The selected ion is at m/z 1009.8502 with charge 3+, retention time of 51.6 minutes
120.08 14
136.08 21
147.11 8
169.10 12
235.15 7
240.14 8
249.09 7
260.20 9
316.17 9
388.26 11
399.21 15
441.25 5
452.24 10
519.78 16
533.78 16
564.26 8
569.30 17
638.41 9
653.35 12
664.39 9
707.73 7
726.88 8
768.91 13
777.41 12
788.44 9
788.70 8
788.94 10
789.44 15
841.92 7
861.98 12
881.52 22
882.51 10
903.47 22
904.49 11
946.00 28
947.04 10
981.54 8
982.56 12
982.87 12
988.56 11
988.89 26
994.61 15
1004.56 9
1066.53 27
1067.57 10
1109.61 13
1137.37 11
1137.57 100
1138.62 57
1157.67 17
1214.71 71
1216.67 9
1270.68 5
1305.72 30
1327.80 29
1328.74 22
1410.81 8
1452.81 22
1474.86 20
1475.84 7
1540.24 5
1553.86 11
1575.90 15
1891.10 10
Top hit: YVERIQNYAPAFTM(+15.99)LGYLNEHLQLK (prob. 0.90)
Modifications: oxidation on M14
Molecular formula: C139H211N35O39S
Protein's organism: Homo sapiens
Interpreted peaks: 120.08 imm(F) | 136.08 imm(Y) | 147.11 y1 | 235.15 a2 | 240.14 int. APA | 260.20 y2 | 316.17 int. PAF | 388.26 y3 | 441.25 y7(2+) | 452.24 b7(2+) | 533.78 b8(2+) | 564.26 int. PAFTM(+15.99) | 569.30 b9(2+) | 638.41 y5 | 653.35 b11(2+) | 664.39 y11(2+) | 726.88 b12(2+) | 777.41 b13(2+) | 789.44 b6 | 841.92 b14-H2O(2+) | 903.47 b7 | 946.00 y16(2+) | 1066.53 b8 | 1137.57 b9

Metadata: Biological source: Homo sapiens. Enzymatic digestion was performed using trypsin. Fragmentation was carried out by HCD.